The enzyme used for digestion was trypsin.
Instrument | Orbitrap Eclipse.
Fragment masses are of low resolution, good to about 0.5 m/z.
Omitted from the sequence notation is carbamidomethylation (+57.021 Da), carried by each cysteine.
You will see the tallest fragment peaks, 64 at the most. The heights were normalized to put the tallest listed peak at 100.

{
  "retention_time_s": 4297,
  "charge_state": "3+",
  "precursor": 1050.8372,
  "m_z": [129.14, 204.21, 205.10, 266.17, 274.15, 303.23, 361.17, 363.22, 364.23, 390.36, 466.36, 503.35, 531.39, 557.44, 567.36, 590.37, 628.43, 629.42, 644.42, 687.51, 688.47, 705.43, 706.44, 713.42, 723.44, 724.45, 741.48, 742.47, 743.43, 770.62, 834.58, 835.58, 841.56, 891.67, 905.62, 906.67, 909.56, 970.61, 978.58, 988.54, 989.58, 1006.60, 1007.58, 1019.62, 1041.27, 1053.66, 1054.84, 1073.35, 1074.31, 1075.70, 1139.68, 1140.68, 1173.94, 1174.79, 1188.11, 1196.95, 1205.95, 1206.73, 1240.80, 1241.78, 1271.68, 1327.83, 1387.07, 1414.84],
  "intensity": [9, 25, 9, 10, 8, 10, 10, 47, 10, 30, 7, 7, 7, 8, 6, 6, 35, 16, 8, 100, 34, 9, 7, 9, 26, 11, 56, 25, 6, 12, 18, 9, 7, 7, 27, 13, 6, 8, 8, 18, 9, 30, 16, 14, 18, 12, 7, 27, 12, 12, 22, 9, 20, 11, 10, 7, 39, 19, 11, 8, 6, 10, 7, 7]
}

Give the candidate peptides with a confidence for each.
GFSSPPPAPPAPPSTSSSSSSTSFAM(+15.99)PSLSVGK (prob. 0.99)

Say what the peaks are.
687.51,y7
741.48,b8
1205.95,y25++
688.47,y7 isotope
1006.60,b11
390.36,y4
1073.35,y22++
905.62,y9
723.44,b8-H2O
742.47,b8 isotope
204.21,y2
1139.68,y11
834.58,y8
988.54,b11-H2O
1041.27,b23-H2O++
1007.58,b11 isotope
906.67,y9 isotope
1075.70,a12
724.45,b8-H2O isotope
1240.80,y12
361.17,b4-H2O
303.23,y3
1327.83,y13
129.14,y1-H2O
1140.68,y11 isotope
835.58,y8 isotope
989.58,b11-H2O isotope
713.42,a8
1241.78,y12 isotope
274.15,b3-H2O
644.42,b14++
978.58,a11
503.35,y5
1414.84,y14
1387.07,y29++
590.37,y6